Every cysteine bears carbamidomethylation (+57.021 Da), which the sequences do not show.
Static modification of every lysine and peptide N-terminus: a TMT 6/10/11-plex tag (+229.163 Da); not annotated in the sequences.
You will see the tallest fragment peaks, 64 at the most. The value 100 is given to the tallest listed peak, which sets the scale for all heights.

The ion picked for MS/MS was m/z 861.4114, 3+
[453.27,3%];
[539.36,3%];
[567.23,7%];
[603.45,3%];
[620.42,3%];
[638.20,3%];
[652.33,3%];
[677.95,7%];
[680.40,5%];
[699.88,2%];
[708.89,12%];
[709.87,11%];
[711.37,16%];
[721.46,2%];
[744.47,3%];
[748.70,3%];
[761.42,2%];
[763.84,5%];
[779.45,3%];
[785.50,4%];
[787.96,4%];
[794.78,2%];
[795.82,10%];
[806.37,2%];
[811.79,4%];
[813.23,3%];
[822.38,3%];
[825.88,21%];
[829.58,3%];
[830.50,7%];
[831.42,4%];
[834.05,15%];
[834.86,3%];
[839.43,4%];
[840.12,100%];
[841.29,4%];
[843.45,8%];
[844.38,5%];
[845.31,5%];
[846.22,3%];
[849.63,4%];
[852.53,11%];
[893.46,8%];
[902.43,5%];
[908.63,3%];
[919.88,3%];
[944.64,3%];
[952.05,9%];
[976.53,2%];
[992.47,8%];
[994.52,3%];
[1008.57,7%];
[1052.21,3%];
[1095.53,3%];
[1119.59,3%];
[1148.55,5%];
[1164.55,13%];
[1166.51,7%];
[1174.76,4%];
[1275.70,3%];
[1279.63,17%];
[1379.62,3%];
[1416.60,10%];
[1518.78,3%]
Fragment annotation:
567.23 y4+
680.40 y5+ +I
779.45 y6+ +V
893.46 y7+ +N
992.47 y8+ +V
1164.55 y10+ +GD
1279.63 y11+ +D
1416.60 y12+ +H
708.89 y12++
744.47 y13++ +A
794.78 y14++ +T
830.50 y15++ +A
721.46 b4+
822.38 b5+ +T
994.52 b7+ +TA
1095.53 b8+ +T
1166.51 b9+ +A
652.33 b10++ +H
795.82 b13++ +DGD
845.31 b14++ +V
902.43 b15++ +N
952.05 b16++ +V
1008.57 b17++ +I
976.53 b7-H2O+
1148.55 b9-H2O+
Ranked matches:
  ACM(+15.99)LTTATAHDGDVNVISW(+31.99)SR (confidence 85%)
Formula: C104[13C]4H173N30[15N]O38S2
Share of listed intensity explained: 35%
Protein's organism: Homo sapiens
Observed mass: 2581.212 Da

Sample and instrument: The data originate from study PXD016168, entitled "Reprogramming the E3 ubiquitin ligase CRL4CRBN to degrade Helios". Sample origin: Homo sapiens. Sample conditions: run type: fraction series; strain: Jurkat; material: cells; health: T-cell acute lymphoblastic leukemia cell line; time: 4 hours; tmt channels: vehicle (DMSO) x3, ALV1 1 µM, ALV2 1 µM; fraction: 7. Protein digestion was performed with trypsin. The fragmentation method was CID, and the measurements were made on Orbitrap Fusion Lumos. MS2 resolution: low (0.5 m/z tolerance).